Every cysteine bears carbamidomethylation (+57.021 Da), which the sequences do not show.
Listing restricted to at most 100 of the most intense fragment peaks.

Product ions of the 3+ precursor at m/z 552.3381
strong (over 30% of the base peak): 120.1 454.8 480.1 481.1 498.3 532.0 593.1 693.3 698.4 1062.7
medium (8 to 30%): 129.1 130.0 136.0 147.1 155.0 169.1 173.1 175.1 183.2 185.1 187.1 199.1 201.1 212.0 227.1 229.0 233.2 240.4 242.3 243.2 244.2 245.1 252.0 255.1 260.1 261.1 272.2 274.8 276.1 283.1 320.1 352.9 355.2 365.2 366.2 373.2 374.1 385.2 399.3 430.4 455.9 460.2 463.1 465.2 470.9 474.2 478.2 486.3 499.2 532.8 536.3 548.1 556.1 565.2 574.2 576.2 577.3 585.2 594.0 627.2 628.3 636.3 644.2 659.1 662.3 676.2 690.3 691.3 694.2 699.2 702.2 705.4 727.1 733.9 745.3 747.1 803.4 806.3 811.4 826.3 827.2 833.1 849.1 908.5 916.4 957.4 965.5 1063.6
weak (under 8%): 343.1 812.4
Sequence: HNNNIPGPLLVLILK
Confidence in the match: near certain
Elemental formula: C77H131N21O19 | Calculated monoisotopic mass: 1653.9930 Da | Error: -0.3 ppm | Matched intensity: 35% | Backbone bonds with an ion: 10 of 14 | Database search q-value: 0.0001 | Protein match: Rho GTPase activating protein at 71E, isoform D (RhoGAP71E, B7Z058) | Taxon: Drosophila melanogaster
Fragment ions: {"y1": 147.1, "y2": 260.1, "y3": 373.2, "y4": 486.3, "y8": 908.5, "y8^2+": 454.8, "y9": 965.5, "y10": 1062.7, "y10^2+": 532.0, "b2": 252.0, "b4": 480.1, "b5": 593.1, "b6": 690.3, "b9": 957.4, "y3-H2O": 355.2, "b4-NH3": 463.1, "b5-NH3 or b11-H2O^2+": 576.2, "b11^2+ or y5": 585.2, "y6 or b13^2+": 698.4, "b4 M+1": 481.1, "b5 M+1": 594.0, "b6 M+1": 691.3, "y10 M+1": 1063.6}

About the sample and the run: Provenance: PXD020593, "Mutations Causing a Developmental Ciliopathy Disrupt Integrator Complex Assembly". The study covers Drosophila melanogaster and Homo sapiens. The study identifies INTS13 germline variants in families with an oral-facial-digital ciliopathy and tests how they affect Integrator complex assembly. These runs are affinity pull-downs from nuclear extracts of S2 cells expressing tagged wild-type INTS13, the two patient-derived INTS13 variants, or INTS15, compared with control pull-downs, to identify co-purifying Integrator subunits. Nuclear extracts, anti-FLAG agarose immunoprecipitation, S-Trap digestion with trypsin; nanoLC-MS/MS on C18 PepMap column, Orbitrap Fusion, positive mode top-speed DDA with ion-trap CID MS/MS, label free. Conditions of this sample: strain: S2. Digested with trypsin. The peptides were measured on Orbitrap Fusion. Expect fragment mass errors of up to 0.5 m/z.